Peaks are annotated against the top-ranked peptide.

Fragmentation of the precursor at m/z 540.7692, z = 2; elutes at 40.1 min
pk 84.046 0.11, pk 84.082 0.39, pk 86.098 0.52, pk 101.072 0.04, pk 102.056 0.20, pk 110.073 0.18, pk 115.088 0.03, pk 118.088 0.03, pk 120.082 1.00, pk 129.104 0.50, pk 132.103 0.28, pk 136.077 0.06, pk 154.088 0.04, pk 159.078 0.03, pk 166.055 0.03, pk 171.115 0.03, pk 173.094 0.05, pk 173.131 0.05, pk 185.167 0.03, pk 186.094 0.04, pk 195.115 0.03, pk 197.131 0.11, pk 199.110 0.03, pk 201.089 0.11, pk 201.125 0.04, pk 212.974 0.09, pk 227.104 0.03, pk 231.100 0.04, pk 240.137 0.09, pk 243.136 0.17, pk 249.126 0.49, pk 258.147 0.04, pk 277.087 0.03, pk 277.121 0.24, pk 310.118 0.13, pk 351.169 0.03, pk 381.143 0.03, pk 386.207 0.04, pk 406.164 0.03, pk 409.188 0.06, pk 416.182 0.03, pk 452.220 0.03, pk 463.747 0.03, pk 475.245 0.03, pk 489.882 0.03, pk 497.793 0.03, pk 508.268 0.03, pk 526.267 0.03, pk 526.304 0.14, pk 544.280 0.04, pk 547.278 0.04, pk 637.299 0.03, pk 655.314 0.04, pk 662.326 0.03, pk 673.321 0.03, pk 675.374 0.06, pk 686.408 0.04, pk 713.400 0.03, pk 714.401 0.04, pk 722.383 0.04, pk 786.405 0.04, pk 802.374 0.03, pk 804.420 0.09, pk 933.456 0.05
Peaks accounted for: 132.103 y1 +I | 547.278 y5 | 675.374 y6 +K | 804.420 y7 +E | 933.456 y8 +E | 277.121 b2 +FE | 406.164 b3 +E | 662.326 b5 +KQ | 243.136 y2-H2O | 786.405 y7-H2O | 351.169 b6-H2O++ | 802.374 b7-H2O | 249.126 a2 | 159.078 int GT | 231.100 int TE | 240.137 int EK-H2O | 258.147 int EK | 386.207 int EKQ | 416.182 int QGTE | 84.046 imm. E-H2O | 84.082 imm. K-NH3 | 86.098 imm. L/I | 101.072 imm. Q | 102.056 imm. E | 120.082 imm. F
Call: FEEKQGTEI
Estimated probability: 0.99
Close rivals: none
PTMs: none
Elemental formula: C47H73N11O18
Theoretical neutral mass: 1079.5135 Da
Intensity explained: 64%
Bond coverage: 6 of 8
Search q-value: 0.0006
Protein match: Nucleolin (NCL, P19338)
Residues: 446-454
Species: Homo sapiens
Neutral mass: 1079.524 Da

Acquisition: Material from Homo sapiens was analysed. The peptides under study were measured in the absence of a protease digestion step. Run on Q Exactive HF, fragmented with HCD.